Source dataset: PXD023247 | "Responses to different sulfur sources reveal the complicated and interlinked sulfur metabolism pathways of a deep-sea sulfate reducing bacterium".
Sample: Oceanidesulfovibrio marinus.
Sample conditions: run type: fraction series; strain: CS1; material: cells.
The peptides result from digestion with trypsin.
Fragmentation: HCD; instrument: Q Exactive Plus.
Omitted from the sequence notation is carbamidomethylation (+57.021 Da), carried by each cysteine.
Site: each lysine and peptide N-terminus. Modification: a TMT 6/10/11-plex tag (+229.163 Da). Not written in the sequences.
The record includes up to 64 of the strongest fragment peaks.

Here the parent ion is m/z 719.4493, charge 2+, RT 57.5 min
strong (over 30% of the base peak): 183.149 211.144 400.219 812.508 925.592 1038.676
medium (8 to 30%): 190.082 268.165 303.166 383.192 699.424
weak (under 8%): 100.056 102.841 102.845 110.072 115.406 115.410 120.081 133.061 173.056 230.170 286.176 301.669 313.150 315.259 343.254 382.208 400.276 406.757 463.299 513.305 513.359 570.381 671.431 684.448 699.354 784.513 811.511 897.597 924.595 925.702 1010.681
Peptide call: IGIGEILIPLGN (99%)
Modifications: only the fixed ones; Molecular formula: C64[13C]4H117N14[15N]O18; Precursor error: +2.4 ppm; Termini: one end was not made by the enzyme; Residues the ladder does not order: none
Fragment assignments: 400.219: y4 | 925.592: b7 | 211.144: internal IP | 183.149: internal IP-CO | 1038.676: b8 | 812.508: b6 | 699.424: b5 | 268.165: internal PLG | 383.192: y4-NH3 | 190.082: y2 | 303.166: y3 | 133.061: y1 | 513.359: b3 | 173.056: y2-NH3 | 343.254: b1 | 1010.681: a8 | 784.513: a6 | 897.597: a7 | 230.170: whole tag | 513.305: y5 | 671.431: a5 | 570.381: b4 | 400.276: b2 | 382.208: y4-H2O | 315.259: a1